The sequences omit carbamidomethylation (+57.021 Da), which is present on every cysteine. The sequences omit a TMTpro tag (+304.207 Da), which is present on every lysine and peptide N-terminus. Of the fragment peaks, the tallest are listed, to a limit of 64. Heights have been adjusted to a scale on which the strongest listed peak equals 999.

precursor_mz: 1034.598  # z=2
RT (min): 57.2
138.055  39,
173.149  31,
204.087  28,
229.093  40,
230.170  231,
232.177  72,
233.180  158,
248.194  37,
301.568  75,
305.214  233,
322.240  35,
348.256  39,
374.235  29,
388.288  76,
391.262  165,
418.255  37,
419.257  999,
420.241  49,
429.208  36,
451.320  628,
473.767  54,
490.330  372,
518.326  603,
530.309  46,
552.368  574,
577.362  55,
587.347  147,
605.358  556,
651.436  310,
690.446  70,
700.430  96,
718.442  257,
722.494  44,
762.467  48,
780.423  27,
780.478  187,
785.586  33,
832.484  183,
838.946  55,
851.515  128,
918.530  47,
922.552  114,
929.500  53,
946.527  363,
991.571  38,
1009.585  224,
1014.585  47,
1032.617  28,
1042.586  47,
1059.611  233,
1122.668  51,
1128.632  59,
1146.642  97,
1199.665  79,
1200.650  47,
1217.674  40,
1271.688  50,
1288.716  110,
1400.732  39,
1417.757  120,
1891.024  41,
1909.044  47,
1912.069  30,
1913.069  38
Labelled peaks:
y(1) 451.320
y(2) 552.368
y(3) 651.436
y(4) 780.478
y(5) 851.515
y(6) 922.552
y(7) 1009.585
y(8) 1122.668
b(1) 419.257
b(2) 518.326
b(3) 605.358
b(4) 718.442
b(5) 832.484
b(6) 946.527
b(7) 1059.611
b(8) 1146.642
b(9) 1217.674
b(10) 1288.716
b(11) 1417.757
y(4)-H2O 762.467
y(7)-H2O 991.571
b(3)-H2O 587.347
b(4)-H2O 700.430
b(6)-NH3 929.500
b(7)-NH3 1042.586
b(8)-H2O 1128.632
b(9)-H2O 1199.665
b(9)-NH3 1200.650
b(10)-NH3 1271.688
b(11)-NH3 1400.732
a(1) 391.262
a(2) 490.330
a(3) 577.362
a(4) 690.446
a(6) 918.530
int(NN) 229.093
int(SLNN) 429.208
intact tag 305.214
Top hit: NVSLNNLSAAEVTK - firm
Modified residues: only the fixed ones | Formula: C77[13C]14H156N20[15N]4O29 | Intensity explained: 84% | Backbone bonds with an ion: 13 of 13 | Organism: Rattus norvegicus | Neutral mass: 2067.181 Da | Order taken from the database: none

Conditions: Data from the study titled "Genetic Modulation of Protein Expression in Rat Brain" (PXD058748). The biological source of the sample is Rattus norvegicus. Proteins were digested with trypsin. Instrument: Orbitrap Fusion, HCD.